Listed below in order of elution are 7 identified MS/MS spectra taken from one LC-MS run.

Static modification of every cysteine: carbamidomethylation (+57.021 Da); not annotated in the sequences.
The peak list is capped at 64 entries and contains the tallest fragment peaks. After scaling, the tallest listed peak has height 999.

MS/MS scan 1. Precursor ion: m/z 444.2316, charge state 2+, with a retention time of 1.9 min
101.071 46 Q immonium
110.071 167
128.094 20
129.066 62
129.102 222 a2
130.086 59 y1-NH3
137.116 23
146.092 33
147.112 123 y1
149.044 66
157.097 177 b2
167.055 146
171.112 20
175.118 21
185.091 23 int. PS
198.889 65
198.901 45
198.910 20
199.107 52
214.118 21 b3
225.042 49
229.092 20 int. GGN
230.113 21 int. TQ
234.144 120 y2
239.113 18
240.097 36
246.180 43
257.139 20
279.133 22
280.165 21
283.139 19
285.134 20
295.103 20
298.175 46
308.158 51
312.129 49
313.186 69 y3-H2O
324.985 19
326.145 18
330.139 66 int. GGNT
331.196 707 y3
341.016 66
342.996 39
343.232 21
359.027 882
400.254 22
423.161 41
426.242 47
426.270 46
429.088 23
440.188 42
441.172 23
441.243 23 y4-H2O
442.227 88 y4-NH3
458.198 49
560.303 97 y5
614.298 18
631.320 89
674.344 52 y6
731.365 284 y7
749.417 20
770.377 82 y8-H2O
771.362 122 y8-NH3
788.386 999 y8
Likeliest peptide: VGGNTQPSK (high)
Mods: none | Molecular formula: C36H62N12O14 | Monoisotopic mass: 886.4508 Da | Protein: Ubiquitin carboxyl-terminal hydrolase 1 (USP1, O94782) | Order not shown by the fragments: T5-Q6

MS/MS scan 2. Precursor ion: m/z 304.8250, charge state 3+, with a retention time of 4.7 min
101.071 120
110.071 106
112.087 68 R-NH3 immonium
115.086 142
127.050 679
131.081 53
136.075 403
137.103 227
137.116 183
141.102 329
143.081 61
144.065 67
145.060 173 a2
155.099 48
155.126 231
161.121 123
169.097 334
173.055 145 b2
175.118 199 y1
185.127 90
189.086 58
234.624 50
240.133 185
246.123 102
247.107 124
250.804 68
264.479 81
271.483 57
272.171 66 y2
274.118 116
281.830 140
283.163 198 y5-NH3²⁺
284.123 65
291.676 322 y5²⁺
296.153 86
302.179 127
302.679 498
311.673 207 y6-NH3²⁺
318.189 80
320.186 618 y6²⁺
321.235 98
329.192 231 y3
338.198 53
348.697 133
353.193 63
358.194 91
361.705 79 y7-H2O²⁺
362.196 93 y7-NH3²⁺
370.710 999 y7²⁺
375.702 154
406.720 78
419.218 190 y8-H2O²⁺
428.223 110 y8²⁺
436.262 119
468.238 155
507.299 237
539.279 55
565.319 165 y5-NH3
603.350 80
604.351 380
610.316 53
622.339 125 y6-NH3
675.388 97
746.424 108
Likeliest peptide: GDTGPRGPR (high)
Mods: none | Molecular formula: C36H61N15O13 | Monoisotopic mass: 911.4573 Da | Protein: Collagen alpha-1(I) chain (COL1A1, P02452) | Order not shown by the fragments: P5-R6

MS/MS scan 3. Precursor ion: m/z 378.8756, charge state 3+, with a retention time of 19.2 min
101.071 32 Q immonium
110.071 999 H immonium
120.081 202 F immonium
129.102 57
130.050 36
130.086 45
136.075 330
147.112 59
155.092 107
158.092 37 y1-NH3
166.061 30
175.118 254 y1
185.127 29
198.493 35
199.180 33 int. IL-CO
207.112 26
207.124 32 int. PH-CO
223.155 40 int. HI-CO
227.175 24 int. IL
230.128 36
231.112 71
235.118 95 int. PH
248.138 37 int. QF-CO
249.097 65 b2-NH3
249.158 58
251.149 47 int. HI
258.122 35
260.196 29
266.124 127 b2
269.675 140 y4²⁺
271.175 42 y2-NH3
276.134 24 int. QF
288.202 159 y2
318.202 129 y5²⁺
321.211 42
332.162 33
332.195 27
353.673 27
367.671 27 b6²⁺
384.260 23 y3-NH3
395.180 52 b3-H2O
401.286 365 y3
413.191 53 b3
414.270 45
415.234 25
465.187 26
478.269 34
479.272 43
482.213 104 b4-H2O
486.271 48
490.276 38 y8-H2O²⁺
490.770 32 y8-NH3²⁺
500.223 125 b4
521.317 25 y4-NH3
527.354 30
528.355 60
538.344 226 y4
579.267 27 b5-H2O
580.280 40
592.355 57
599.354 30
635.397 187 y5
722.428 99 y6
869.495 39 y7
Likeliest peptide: HQFSPHILR (high)
Mods: none | Molecular formula: C52H79N17O12 | Monoisotopic mass: 1133.6094 Da | Protein: Coiled-coil domain-containing protein 71L (CCDC71L, Q8N9Z2) | Order not shown by the fragments: H1-Q2

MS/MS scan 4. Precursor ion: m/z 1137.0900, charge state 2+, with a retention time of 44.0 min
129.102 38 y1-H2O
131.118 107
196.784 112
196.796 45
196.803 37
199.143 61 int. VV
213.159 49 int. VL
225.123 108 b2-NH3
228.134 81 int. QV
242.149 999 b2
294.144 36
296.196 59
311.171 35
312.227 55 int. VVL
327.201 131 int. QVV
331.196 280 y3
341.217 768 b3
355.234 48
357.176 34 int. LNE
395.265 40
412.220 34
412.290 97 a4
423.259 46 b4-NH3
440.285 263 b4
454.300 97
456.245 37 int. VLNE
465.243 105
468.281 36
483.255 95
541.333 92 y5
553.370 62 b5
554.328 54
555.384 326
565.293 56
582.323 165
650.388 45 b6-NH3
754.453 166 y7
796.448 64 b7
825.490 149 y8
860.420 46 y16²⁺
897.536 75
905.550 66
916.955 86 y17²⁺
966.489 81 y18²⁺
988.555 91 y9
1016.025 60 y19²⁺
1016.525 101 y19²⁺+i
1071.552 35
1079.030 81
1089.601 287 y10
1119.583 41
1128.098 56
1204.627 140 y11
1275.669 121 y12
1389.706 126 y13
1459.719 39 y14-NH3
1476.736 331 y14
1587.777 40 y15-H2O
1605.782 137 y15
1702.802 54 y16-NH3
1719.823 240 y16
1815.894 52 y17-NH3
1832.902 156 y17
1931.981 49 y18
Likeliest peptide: LQVVLNESNADTYAGRPLPSK via the M+1 peak (fairly high)
Mods: none | Molecular formula: C99H162N28O33 | Monoisotopic mass: 2271.1859 Da | Protein: Structural maintenance of chromosomes flexible hinge domain-containing protein 1 (SMCHD1, A6NHR9) | Order not shown by the fragments: L1-Q2, G15-R16, P17-L18, P19-K21

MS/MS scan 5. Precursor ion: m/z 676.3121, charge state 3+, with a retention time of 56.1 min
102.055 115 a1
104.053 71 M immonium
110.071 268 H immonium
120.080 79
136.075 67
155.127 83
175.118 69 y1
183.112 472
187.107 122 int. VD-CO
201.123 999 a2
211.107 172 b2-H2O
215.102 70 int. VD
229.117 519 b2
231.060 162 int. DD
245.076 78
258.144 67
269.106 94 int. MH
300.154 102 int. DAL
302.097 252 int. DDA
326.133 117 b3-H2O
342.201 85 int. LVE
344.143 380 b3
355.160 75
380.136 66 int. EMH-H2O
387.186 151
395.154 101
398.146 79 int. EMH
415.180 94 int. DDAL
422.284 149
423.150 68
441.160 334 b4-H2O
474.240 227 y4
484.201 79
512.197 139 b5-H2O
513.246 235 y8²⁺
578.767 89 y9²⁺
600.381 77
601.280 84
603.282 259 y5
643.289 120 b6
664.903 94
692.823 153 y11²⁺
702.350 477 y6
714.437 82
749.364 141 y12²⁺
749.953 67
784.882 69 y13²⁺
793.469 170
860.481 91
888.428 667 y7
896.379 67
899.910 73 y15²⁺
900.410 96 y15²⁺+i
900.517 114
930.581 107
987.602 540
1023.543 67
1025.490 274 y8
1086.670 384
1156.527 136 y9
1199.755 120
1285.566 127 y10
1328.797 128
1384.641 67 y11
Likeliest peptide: EVDDALVEMHWVEGQNR (high)
Mods: none | Molecular formula: C86H131N25O30S | Monoisotopic mass: 2025.9214 Da | Protein: RNA N(6)-adenosine-methyltransferase METTL16 (METTL16, Q86W50) | Order not shown by the fragments: E1-V2, G14-N16

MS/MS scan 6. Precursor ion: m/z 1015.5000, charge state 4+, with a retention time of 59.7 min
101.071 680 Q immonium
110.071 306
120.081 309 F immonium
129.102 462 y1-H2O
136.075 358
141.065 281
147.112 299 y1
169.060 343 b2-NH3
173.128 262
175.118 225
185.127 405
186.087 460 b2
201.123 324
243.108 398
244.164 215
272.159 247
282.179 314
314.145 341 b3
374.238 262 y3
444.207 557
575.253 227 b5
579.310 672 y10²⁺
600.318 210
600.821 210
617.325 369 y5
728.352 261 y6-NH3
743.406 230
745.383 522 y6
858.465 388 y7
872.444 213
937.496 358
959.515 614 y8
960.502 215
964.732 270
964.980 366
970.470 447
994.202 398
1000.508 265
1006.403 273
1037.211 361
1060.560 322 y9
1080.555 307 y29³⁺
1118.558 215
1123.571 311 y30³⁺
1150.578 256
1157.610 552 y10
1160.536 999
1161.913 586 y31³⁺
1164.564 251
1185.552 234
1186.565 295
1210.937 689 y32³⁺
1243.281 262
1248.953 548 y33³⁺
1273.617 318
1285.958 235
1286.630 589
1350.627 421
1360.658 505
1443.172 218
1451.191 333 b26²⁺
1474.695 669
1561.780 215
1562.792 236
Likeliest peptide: ANQNFDEMEGIRETSQVILRPSSSPNPTTIQNENLK via the M+1 peak (fairly high)
Mods: none | Molecular formula: C170H277N51O62S | Monoisotopic mass: 4056.9811 Da | Protein: Kinase D-interacting substrate of 220 kDa (KIDINS220, Q9ULH0) | Order not shown by the fragments: A1-N2, M8-N26, N32-E33, N34-L35

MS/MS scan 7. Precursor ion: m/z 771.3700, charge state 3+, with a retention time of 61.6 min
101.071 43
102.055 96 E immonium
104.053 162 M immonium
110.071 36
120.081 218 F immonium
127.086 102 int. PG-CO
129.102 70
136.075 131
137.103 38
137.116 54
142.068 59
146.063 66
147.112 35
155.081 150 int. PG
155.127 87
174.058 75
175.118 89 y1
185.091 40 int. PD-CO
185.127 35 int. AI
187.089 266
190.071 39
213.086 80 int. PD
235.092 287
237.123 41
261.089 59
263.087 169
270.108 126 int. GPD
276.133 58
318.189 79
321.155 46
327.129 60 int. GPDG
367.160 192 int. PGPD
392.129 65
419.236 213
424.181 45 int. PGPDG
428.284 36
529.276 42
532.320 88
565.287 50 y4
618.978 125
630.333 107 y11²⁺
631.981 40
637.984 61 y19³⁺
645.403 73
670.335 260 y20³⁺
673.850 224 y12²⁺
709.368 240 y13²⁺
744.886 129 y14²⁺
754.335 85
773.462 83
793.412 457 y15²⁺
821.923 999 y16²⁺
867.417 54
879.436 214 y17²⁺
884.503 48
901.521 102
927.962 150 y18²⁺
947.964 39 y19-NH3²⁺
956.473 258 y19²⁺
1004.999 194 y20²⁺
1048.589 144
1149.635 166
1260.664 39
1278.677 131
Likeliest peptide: (+43.01)-MEPGPDGPAASGPAAIREGWFR (fairly high)
Mods: carbamylation on the N-terminus | Molecular formula: C101H150N30O31S | Monoisotopic mass: 2311.0804 Da | Protein: Spermidine synthase (SRM, P19623) | Order not shown by the fragments: M1-E2, G12-E18, G19-F21

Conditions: Source species: Homo sapiens. HEK293 cells lysed in guanidine hydrochloride or RIPA buffer, digested, methyl-arginine peptides immunoenriched (including monomethyl-arginine), fractionated into 14 fractions; SILAC for knockdown/inhibitor experiments; nano-UPLC on Q Exactive. Cleaved with trypsin. Fragmentation: HCD.